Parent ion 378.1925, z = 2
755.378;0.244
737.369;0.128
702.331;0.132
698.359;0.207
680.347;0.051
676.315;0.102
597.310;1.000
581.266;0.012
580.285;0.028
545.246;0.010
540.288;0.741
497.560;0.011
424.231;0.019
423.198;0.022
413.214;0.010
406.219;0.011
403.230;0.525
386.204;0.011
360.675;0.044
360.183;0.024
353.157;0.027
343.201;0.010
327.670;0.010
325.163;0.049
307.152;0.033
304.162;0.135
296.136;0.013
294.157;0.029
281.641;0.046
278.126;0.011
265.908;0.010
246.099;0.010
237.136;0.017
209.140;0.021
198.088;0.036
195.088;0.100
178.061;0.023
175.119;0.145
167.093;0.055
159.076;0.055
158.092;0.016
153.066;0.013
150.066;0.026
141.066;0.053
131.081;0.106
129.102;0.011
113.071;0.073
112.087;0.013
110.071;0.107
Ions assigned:
ion	m/z
imm. H	110.071
imm. R-NH3	112.087
a2	131.081
b2-H2O	141.066
y1-NH3	158.092
b2	159.076
int. GH-CO	167.093
y1	175.119
int. GH	195.088
b3-H2O	198.088
int. HV-CO	209.140
int. HV	237.136
int. TGH-H2O	278.126
int. GHV	294.157
int. TGH	296.136
y2	304.162
a4	325.163
b4	353.157
y3-NH3	386.204
y3	403.230
int. GHVE	423.198
y4	540.288
y5-NH3	580.285
b6	581.266
y5	597.310
y6-H2O	680.347
y6	698.359
precursor	755.378
Best match: GTGHVER, 99%
Mass error: -2.3 ppm; Backbone bonds with an ion: 6 of 6; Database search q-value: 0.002; Observed mass: 754.370 Da; Order not shown by the fragments: none

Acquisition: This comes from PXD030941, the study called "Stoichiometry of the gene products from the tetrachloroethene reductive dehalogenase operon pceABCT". The enzyme used for digestion was trypsin. The instrument used was Orbitrap Exploris 480.